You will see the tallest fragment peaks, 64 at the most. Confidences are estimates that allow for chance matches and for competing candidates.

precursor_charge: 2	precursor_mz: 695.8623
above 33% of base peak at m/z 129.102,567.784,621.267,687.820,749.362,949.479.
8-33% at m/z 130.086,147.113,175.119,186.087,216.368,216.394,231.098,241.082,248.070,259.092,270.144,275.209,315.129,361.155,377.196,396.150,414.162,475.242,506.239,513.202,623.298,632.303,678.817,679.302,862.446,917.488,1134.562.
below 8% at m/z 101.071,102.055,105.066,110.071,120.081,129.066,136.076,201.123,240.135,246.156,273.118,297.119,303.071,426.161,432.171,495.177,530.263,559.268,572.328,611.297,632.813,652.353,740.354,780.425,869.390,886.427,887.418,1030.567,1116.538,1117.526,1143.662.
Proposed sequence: SC[+57.0215]LLHQFTEKK - 0.99
Chemical formula: C61H99N17O18S
Protein match: Ras-related protein Rab-14 (RAB14, P61106)
Residues: 25-35
Residues the ladder does not order: Q6-F7, T8-E9
Fragment assignments:
m/z 147.11: y_1 +K
m/z 275.21: y_2 +K
m/z 780.43: y_6
m/z 917.49: y_7 +H
m/z 1030.57: y_8 +L
m/z 1143.66: y_9 +L
m/z 572.33: y_9++
m/z 652.35: y_10++ +C[+57.0215]
m/z 248.07: b_2 +SC[+57.0215]
m/z 361.16: b_3 +L
m/z 611.30: b_5 +LH
m/z 886.43: b_7 +QF
m/z 129.10: y_1-H2O
m/z 130.09: y_1-NH3
m/z 869.39: b_7-NH3
m/z 101.07: imm(Q)
m/z 102.06: imm(E)
m/z 110.07: imm(H)
m/z 120.08: imm(F)

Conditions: In terms of species, the sample is from Homo sapiens. Experimental condition: material: brain tissue; clinical group: idiopathic Parkinson's disease. The digest was prepared with trypsin. Note that the data were acquired on Q Exactive HF with HCD fragmentation.